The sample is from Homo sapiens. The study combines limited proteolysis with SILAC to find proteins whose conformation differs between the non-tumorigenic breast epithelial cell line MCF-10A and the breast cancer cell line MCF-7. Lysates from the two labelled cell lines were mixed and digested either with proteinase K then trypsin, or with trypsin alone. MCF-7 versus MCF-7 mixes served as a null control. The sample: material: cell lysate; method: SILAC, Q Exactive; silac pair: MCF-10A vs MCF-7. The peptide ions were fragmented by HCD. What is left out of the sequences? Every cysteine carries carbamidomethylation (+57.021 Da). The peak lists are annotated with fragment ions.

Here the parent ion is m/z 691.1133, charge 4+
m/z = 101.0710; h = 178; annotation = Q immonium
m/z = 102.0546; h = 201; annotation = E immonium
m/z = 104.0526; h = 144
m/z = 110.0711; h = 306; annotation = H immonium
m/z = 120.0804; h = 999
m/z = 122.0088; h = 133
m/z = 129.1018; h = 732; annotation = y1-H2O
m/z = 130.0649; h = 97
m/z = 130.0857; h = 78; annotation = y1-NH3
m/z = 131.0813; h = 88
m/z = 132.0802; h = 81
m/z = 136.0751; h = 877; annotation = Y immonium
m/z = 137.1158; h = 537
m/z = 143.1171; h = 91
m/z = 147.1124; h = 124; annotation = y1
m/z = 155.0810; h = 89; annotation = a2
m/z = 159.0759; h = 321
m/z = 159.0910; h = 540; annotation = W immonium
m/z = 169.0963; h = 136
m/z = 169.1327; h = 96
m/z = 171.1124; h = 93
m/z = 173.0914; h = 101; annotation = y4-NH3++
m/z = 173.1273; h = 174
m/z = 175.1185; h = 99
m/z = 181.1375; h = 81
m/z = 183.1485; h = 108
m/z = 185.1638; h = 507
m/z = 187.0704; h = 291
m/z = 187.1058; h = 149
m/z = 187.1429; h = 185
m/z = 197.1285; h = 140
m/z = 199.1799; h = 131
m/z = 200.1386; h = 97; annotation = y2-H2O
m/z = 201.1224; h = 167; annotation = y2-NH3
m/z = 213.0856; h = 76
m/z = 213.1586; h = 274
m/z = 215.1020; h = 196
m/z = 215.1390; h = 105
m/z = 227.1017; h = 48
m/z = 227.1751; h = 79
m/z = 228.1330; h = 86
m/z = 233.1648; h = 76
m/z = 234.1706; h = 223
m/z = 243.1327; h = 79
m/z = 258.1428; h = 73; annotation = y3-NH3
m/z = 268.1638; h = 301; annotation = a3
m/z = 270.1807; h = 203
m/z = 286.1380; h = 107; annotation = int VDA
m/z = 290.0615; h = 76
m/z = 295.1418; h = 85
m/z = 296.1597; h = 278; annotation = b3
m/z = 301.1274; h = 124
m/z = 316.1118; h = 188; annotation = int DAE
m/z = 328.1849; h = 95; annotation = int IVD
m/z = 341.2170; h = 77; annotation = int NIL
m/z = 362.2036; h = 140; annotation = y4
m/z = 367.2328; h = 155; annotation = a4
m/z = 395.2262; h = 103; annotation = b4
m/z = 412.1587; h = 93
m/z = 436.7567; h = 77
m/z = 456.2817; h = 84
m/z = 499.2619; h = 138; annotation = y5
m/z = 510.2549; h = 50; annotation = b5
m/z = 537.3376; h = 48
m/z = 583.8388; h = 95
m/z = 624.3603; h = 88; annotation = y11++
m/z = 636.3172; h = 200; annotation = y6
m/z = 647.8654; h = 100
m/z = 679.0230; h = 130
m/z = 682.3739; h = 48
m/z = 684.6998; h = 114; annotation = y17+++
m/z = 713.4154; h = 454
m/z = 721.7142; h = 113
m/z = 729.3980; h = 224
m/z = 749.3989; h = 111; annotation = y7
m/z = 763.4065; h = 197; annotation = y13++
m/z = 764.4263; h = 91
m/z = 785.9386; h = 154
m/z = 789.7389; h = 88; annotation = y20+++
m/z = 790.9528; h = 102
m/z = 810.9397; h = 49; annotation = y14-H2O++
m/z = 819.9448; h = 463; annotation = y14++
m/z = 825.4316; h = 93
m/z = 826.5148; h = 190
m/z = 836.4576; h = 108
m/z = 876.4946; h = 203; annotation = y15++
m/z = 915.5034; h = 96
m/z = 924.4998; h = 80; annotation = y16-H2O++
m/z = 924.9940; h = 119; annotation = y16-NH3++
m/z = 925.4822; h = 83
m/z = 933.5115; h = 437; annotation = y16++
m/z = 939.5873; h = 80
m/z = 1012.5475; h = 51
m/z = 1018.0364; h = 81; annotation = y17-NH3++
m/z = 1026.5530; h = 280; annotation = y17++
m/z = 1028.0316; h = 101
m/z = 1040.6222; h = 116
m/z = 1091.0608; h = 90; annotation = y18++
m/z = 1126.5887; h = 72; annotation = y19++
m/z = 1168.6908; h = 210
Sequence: (pyro)-QAIVDAEWNILYDKLEKIHHSGAK (almost certain)
PTMs: cyclisation to pyroglutamate on the N-terminus
Molecular formula: C126H193N33O37
Calculated mass: 2760.4235 Da
Precursor mass error: +0.2 ppm
Explained intensity: 46%
Bond coverage: 15 of 23
Protein's organism: Homo sapiens
Neutral mass: 2760.424 Da
Stretches of unproven order: Q1-I3, Y12-D13, K14-K17, S21-A23